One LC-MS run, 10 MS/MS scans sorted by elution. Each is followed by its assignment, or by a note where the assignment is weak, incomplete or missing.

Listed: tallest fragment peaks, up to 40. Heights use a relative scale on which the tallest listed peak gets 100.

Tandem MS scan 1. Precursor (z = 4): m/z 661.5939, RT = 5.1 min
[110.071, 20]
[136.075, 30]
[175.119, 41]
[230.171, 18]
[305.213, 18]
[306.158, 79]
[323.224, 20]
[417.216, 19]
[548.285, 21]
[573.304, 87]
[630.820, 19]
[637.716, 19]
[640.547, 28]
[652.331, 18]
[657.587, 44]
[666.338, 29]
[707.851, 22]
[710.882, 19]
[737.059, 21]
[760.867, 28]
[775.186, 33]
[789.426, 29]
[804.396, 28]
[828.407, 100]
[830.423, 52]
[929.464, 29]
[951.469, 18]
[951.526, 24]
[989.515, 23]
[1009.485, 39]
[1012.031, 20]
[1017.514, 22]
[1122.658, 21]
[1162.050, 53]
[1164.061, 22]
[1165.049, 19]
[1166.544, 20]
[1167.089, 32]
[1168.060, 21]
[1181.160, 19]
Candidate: [+304.2071]-DK[+304.2071]TEDDADREAQLLEMR (secure, 99%)
Explained peaks:
- y9^2, 573.304
- y2, 306.158
- y1, 175.119
- y11^2, 666.338
- y6, 789.426
- y8, 989.515
- b14^3, 737.059
- y4, 548.285
- y10^2, 630.820
- cleaved tag, 305.213

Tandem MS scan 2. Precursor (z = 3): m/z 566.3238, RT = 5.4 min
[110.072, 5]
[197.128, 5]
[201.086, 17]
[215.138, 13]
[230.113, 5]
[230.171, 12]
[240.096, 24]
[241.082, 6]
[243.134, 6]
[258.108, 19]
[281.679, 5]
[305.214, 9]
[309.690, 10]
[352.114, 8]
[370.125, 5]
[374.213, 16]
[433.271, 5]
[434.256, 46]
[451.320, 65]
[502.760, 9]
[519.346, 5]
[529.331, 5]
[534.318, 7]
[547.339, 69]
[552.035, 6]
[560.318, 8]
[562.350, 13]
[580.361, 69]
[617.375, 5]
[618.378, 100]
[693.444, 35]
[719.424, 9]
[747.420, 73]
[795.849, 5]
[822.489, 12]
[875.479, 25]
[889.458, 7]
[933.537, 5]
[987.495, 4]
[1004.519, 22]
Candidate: [+304.2071]-ELAEQELEK[+304.2071] (secure, 99%)
Explained peaks:
- b3, 618.378
- b4, 747.420
- y2, 580.361
- b2, 547.339
- y1, 451.320
- b1, 434.256
- y3, 693.444
- b5, 875.479
- int(EQ-H2O), 240.096
- b6, 1004.519
- int(EQ), 258.108
- int(AE), 201.086
- y2-H2O, 562.350
- int(EL-CO), 215.138
- y4, 822.489
- cleaved tag, 305.214
- a4, 719.424
- p-H2O^3, 560.318
- int(EL), 243.134
- y2-H2O^2, 281.679
- b2-H2O, 529.331
- int(EQ-CO), 230.113
- a2, 519.346
- b6-NH3, 987.495

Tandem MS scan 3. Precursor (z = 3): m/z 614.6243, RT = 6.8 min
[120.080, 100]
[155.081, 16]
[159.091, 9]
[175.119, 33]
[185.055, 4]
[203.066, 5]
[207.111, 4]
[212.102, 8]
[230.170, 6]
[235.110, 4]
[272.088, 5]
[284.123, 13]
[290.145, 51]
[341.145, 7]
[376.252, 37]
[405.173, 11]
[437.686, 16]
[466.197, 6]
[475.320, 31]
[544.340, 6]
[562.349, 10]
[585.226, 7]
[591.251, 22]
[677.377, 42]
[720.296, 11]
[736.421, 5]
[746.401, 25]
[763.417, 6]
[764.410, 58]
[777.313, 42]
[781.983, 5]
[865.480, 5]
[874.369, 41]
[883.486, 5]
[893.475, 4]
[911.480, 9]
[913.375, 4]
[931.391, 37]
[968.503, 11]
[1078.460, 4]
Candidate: [+304.2071]-AVSDSFGPGEWDDR (secure, 99%)
Explained peaks:
- immonium F, 120.080
- b5, 764.410
- y2, 290.145
- y6, 777.313
- b4, 677.377
- y7, 874.369
- b1, 376.252
- y8, 931.391
- y1, 175.119
- b2, 475.320
- b5-H2O, 746.401
- y4, 591.251
- y7^2, 437.686
- int(GP), 155.081
- int(PGE), 284.123
- b7, 968.503
- y3, 405.173
- y5, 720.296
- b3, 562.349
- immonium W, 159.091
- b6, 911.480
- int(GPG), 212.102
- int(GPGE), 341.145
- int(PGEWD), 585.226
- b3-H2O, 544.340
- y8^2, 466.197
- int(SD), 203.066
- a6, 883.486
- int(SF-CO), 207.111
- int(SD-H2O), 185.055
- y9, 1078.460
- b6-H2O, 893.475
- int(SF), 235.110
- y8-H2O, 913.375

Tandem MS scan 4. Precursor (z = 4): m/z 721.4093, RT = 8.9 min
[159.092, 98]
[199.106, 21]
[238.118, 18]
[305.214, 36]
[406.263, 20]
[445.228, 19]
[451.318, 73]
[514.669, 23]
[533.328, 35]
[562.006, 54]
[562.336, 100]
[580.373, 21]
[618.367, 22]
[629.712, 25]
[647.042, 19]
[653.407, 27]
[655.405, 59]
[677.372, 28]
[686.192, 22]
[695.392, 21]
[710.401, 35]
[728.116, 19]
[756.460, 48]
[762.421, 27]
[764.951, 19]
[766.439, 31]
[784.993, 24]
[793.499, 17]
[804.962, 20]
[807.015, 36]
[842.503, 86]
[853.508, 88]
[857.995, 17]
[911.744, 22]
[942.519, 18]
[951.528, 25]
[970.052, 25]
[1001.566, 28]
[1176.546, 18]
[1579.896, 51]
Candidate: [+304.2071]-TK[+304.2071]RSIQFVDWC[+57.0215]PTGFK[+304.2071] (probable, 90%)
Explained peaks:
- b9^3+i, 562.336
- immonium W, 159.092
- y5, 853.508
- b9^2, 842.503
- y1, 451.318
- y3, 655.405
- b9^3, 562.006
- y4, 756.460
- cleaved tag, 305.214
- b11^3, 677.372
- b14^3, 762.421
- b6-NH3^2, 653.407
- b8^2, 784.993
- y2-H2O, 580.373
- int(PT), 199.106
- b1, 406.263

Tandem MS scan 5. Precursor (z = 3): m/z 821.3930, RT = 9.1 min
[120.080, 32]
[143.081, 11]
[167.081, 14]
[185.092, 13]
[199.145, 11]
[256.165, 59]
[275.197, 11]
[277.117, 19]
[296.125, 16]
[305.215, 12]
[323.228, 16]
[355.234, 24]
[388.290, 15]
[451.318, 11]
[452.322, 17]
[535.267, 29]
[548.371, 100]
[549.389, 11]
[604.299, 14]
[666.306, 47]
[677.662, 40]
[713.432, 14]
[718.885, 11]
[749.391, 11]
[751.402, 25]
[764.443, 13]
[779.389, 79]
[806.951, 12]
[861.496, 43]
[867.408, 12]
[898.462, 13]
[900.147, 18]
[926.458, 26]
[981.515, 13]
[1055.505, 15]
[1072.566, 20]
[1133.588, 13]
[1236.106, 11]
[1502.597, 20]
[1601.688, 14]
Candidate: [+304.2071]-DDMIFEDC[+57.0215]GDVPSEPK[+304.2071] (secure, 99%)
Explained peaks:
- y2, 548.371
- b4, 779.389
- b3, 666.306
- y5, 861.496
- immonium F, 120.080
- b2, 535.267
- b5, 926.458
- b10, 1502.597
- int(FE), 277.117
- b6, 1055.505
- int(PS-H2O), 167.081
- a5, 898.462
- int(PS), 185.092
- y4, 764.443
- cleaved tag, 305.215
- y1, 451.318

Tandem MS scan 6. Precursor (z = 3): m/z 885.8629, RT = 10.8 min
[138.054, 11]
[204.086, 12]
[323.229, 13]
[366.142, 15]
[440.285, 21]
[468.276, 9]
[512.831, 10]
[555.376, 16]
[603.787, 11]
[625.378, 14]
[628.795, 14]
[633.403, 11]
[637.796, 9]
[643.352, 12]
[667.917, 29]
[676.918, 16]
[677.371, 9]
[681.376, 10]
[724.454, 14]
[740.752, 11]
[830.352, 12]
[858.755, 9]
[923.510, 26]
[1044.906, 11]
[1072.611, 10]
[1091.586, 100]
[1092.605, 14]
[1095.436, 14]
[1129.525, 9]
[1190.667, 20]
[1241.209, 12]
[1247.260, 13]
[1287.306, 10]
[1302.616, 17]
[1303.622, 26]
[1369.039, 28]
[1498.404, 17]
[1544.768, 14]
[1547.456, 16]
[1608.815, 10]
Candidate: [+304.2071]-K[+304.2071]ISSIQSIVPALEIANAHR (probable, 90%)
Explained peaks:
- y10, 1091.586
- b7-H2O^2, 667.917
- y11, 1190.667
- b7^2, 676.918
- b8-H2O^2, 724.454
- b6^2, 633.403
- y6, 681.376
- b4^2, 512.831

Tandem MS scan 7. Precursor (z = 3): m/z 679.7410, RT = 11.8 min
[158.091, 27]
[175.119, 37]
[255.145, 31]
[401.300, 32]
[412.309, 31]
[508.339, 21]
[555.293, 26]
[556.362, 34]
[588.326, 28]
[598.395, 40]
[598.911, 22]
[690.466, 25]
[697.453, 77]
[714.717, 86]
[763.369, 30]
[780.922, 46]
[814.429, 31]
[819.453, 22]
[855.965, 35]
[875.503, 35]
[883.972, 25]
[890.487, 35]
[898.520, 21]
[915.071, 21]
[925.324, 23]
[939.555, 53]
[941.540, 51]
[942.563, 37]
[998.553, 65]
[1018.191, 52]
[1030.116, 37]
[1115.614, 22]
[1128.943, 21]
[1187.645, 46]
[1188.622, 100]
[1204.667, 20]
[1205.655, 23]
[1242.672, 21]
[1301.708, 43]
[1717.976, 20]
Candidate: [+304.2071]-K[+304.2071]LPYLPELGWGR (probable, 90%)
Explained peaks:
- y1, 175.119
- y7, 814.429
- y5, 588.326
- y1-NH3, 158.091

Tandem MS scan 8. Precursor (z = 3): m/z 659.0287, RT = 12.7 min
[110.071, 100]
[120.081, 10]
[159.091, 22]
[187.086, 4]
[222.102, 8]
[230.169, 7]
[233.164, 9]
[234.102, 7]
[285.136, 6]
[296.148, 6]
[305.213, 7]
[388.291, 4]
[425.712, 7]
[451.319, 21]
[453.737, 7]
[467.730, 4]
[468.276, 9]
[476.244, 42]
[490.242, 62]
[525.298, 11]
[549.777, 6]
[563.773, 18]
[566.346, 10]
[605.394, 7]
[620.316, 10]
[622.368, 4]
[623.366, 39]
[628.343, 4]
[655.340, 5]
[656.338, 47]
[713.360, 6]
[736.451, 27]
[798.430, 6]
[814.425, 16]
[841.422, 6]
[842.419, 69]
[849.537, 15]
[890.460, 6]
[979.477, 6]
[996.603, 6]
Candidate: [+304.2071]-YGMWHFLLGDK[+304.2071] (secure, 99%)
Explained peaks:
- immonium H, 110.071
- b4, 842.419
- b5^2, 490.242
- b3, 656.338
- y3, 623.366
- y4, 736.451
- immonium W, 159.091
- y1, 451.319
- b6^2, 563.773
- a4, 814.425
- y5, 849.537
- b2, 525.298
- immonium F, 120.081
- b7^2, 620.316
- y2, 566.346
- b1, 468.276
- cleaved tag, 305.213
- b5, 979.477
- y6, 996.603
- int(HF), 285.136
- a3, 628.343

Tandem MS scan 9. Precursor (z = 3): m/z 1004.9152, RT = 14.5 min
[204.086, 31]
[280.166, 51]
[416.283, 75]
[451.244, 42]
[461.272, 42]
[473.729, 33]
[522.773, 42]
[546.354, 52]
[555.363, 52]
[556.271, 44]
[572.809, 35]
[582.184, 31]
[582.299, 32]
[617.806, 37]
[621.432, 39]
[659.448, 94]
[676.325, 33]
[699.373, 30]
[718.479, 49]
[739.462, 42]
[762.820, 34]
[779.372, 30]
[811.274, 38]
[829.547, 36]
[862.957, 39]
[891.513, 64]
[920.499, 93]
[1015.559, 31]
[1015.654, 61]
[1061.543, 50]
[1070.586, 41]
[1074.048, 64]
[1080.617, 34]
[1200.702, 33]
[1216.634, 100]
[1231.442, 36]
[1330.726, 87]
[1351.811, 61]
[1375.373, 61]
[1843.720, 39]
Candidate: [+304.2071]-QILLGPNTGLSGGM[+15.9949]PGALPSLPGK[+304.2071]I (probable, 90%)
Explained peaks:
- b3, 659.448
- y5^2, 416.283
- y7, 1015.654
- b2, 546.354
- y4, 718.479
- y3, 621.432
- b5, 829.547

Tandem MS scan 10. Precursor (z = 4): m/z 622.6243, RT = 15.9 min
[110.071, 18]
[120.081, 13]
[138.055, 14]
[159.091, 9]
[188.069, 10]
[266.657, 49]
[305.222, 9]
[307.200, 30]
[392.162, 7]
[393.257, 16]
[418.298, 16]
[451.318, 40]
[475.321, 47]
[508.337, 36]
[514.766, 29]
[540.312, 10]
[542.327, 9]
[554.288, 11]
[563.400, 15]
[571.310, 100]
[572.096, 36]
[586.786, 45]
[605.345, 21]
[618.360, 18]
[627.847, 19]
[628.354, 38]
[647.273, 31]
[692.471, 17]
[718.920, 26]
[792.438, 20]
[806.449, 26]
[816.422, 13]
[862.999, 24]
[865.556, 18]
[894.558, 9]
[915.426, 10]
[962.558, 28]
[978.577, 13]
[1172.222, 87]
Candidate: [+304.2071]-ENTIEHLLPLFLAQLK[+304.2071] (favoured, 70%)
Explained peaks:
- b7^2, 571.310
- y1, 451.318
- b6^2, 514.766
- b14^2, 962.558
- b11^2, 806.449
- b12^2, 862.999
- b8^2, 627.847
- immonium H, 110.071
- p-NH3^4, 618.360
- y3, 692.471
- immonium F, 120.081
- int(PLFLA), 542.327

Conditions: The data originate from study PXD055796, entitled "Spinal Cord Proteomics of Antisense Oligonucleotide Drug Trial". Species of origin: Homo sapiens. Sample conditions: run type: fraction series; material: spinal cord tissue; extract: high-pH reversed-phase peptide fraction; fraction: 43. Proteins were digested with trypsin. Mass spectrometer: Orbitrap Astral. Fragmentation method: HCD.